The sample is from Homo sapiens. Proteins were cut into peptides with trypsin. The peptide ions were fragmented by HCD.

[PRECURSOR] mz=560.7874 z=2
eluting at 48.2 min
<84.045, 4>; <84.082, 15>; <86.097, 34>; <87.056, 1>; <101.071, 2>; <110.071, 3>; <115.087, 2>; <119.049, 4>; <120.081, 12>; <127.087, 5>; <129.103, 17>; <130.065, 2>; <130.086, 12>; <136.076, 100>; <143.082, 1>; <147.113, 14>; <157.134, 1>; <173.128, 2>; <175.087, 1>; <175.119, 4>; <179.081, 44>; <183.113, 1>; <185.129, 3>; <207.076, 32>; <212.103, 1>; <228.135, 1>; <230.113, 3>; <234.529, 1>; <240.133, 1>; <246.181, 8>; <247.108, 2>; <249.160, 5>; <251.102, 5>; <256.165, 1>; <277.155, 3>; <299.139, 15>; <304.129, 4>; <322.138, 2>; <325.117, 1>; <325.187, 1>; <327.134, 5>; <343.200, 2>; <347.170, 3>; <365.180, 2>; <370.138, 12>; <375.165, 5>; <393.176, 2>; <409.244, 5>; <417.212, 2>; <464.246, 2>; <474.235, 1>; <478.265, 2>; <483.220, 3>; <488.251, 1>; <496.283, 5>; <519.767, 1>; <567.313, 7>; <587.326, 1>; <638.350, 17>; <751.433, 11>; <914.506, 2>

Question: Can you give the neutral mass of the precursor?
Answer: The calculation (m/z − 1.00728) × 2 returns 1119.560 Da.

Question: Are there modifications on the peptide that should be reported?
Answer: Reportable modification: yes; carbamylation on the N-terminus.

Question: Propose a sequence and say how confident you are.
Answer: [Carbamyl]-YYIAASYVK
Reliability: confident, 99%

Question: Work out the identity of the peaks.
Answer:
- 136.076: imm. Y
- 179.081: a1
- 86.097: imm. L/I
- 207.076: b1
- 129.103: y1-H2O
- 638.350: y6
- 84.082: imm. K-NH3
- 147.113: y1
- 370.138: b2
- 130.086: y1-NH3
- 751.433: y7
- 246.181: y2
- 567.313: y5
- 409.244: y3
- 251.102: int SY
- 249.160: int YI-CO
- 304.129: int ASY-H2O
- 483.220: b3
- 230.113: int AAS
- 277.155: int YI
- 185.129: int IA
- 914.506: y8
- 393.176: int AASY
- 322.138: int ASY
- 115.087: int AA-CO
- 343.200: int IAAS
- 478.265: y4-H2O
- 157.134: int IA-CO
- 143.082: int AA
- 212.103: int AAS-H2O
- 256.165: int IAA

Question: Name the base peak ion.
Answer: m/z 136.076: imm. Y, the immonium ion of tyrosine.

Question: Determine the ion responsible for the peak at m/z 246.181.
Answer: For m/z 246.181, the assignment is y2: the last 2 residues (VK), charge 1+.

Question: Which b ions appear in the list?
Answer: b1, b2 and b3.

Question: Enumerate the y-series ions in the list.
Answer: y1, y2, y3, y5, y6, y7 and y8.